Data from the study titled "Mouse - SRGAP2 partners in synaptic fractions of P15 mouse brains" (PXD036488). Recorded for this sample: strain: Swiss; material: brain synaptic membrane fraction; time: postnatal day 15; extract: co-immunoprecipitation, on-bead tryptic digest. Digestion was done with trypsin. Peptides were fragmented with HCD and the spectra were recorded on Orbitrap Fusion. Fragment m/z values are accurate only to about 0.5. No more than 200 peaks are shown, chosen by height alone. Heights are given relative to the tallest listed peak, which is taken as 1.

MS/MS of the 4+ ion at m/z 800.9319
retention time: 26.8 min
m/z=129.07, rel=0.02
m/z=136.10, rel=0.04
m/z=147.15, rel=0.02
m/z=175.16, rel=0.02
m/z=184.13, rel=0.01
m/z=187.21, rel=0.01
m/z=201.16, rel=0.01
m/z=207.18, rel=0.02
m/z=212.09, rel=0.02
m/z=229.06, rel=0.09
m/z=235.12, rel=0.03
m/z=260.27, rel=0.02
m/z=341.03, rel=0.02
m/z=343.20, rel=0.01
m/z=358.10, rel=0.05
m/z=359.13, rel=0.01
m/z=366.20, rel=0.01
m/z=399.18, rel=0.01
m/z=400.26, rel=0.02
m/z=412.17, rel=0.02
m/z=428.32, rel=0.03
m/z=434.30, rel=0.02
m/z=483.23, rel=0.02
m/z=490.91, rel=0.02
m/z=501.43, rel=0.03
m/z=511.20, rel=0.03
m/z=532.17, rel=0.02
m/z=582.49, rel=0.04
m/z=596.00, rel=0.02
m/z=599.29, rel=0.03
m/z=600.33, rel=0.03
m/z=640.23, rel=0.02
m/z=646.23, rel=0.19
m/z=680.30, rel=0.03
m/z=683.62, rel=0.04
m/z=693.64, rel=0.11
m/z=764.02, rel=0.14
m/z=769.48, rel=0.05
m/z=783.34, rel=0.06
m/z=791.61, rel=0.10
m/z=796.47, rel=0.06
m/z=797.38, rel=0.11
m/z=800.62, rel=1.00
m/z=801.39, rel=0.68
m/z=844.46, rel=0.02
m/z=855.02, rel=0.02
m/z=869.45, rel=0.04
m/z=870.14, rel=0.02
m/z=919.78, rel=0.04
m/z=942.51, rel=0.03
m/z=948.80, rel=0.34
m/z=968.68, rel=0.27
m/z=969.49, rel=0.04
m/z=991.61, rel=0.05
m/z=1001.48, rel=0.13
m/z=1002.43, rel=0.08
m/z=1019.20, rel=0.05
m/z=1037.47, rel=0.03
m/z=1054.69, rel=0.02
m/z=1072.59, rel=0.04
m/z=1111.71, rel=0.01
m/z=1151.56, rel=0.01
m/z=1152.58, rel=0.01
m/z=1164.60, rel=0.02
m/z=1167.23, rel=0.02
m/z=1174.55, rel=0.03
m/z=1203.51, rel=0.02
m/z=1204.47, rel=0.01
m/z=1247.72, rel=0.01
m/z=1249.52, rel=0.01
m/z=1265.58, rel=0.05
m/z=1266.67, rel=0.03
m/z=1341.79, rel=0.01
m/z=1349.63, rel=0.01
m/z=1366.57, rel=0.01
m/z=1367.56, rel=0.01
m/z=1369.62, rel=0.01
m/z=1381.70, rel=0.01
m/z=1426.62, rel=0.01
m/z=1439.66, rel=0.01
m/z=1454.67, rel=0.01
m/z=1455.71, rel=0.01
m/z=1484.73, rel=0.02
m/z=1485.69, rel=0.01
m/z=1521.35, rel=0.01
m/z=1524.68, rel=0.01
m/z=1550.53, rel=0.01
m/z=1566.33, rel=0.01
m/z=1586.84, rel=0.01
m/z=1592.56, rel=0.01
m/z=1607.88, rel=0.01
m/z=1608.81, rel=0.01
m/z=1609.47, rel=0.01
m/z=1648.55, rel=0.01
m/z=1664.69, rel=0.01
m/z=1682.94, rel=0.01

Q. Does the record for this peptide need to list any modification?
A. Modifications to report: none.

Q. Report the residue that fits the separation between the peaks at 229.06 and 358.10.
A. The residue mass of glutamate (E) is 129.04, which matches the gap of 129.04.

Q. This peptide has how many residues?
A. Length: 30 residues.

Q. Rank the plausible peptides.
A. NNEPALRGQLATPTGSPHVTTVHRPLPPSR 0.99

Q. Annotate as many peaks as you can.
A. {"175.16": "y1", "201.16": "a2", "212.09": "b2-NH3", "229.06": "b2", "358.10": "b3", "490.91": "b9++", "646.23": "y18+++", "796.47": "prec-H2O++++", "797.38": "y14++", "855.02": "y24+++", "869.45": "y16++", "919.78": "y17++", "948.80": "y27+++", "968.68": "y18++", "991.61": "y28+++", "1019.20": "y19++", "1054.69": "y20++", "1164.60": "b11", "1203.51": "y23++", "1247.72": "b12-H2O", "1265.58": "b12", "1266.67": "b12 iso1", "1607.88": "b16", "1608.81": "b16 iso1"}

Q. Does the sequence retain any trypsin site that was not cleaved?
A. It contains 1, located after R7.

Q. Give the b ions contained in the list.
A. b2, b3, b9, b11, b12 and b16.